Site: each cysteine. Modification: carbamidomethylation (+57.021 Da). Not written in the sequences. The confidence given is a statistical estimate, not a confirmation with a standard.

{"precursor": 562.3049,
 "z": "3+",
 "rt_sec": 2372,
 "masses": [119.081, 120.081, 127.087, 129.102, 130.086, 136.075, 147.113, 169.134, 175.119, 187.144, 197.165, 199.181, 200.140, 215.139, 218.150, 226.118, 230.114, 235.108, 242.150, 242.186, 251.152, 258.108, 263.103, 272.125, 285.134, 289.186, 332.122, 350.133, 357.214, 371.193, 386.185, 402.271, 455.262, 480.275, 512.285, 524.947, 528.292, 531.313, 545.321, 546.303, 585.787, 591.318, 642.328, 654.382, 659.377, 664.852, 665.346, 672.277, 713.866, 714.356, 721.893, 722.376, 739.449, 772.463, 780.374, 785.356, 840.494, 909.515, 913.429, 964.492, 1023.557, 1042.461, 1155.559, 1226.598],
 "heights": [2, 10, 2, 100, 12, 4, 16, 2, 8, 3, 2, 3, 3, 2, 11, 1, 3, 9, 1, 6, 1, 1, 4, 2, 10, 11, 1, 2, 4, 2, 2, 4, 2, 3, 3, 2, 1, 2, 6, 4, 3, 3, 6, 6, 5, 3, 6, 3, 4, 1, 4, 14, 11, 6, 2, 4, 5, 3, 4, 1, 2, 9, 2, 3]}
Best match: LKDFSANHLQEIAAK, high
Formula: C75H121N21O23 | Calculated monoisotopic mass: 1683.8944 Da | Precursor mass error: -0.9 ppm | Bonds covered: 12 of 14 | Protein: Mitochondrial 3-ketoacyl-coa thiolase (DPMN_008950, A0A9D4N0A8) | Protein's organism: Dreissena polymorpha | Order taken from the database: L1-K2, F4-S5
Identified fragments:
129.102,y1-18
147.113,y1
722.376,y13^2
130.086,y1-17
289.186,y3
218.150,y2
120.081,imm F
772.463,y7
642.328,b11^2
242.186,b2
659.377,y6
402.271,y4
357.214,b3
591.318,b5
664.852,y12^2
200.140,y2-18
512.285,y9^2
909.515,y8
350.133,DFS internal
371.193,LQE internal
531.313,y5
455.262,y8^2
1023.557,y9
332.122,DFS-18 internal

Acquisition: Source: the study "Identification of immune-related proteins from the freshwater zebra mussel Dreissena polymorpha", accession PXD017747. Biological source: Dreissena polymorpha. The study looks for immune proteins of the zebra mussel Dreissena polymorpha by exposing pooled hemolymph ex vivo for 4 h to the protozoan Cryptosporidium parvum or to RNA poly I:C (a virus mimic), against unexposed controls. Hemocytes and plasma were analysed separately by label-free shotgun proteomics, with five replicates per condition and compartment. The proteins were cleaved with trypsin. The mass spectrometer was Q Exactive HF.